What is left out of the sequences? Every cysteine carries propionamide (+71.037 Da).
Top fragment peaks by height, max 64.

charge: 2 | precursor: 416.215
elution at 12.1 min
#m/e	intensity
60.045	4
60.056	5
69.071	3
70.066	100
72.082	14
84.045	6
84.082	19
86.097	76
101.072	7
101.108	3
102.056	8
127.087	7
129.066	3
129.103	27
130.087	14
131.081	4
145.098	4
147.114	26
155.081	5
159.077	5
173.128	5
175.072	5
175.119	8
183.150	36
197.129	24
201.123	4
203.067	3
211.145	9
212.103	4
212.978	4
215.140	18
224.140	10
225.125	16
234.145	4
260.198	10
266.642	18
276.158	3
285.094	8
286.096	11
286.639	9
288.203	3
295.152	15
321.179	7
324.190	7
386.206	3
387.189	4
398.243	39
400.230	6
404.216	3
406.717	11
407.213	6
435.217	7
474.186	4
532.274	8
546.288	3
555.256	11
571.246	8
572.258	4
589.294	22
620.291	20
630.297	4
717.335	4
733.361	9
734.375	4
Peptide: ELGPNSSK [0.99]
Formula: C34H58N10O14; Backbone bonds with an ion: 6 of 7; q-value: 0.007; Protein's organism: Bos taurus; Neutral mass: 830.415 Da; Residues the ladder does not order: E1-L2
Fragment ions:
ion	m/z
y1+	147.114
y2+	234.145
y3+	321.179
y4+	435.217
y5+	532.274
y5++	266.642
y6+	589.294
y6++	295.152
y1-H2O+	129.103
y1-NH3+	130.087
y6-NH3++	286.639
b2-H2O+	225.125
a1+	102.056
a2+	215.140
prec-H2O++	407.213
int. GP-CO	127.087
int. GP	155.081
int. SS	175.072
int. PN	212.103
immonium S	60.045
immonium P	70.066
immonium E-H2O	84.045
immonium K-NH3	84.082
immonium L/I	86.097
immonium K	101.108

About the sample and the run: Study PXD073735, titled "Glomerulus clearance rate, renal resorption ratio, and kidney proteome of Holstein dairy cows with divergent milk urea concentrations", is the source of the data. Species of origin: Bos taurus. Conditions of this sample: strain: German Holstein; material: kidney cortex and medulla; medium: total mixed ration, 15% crude protein. Proteins were digested with trypsin. Spectra were acquired on Q Exactive HF.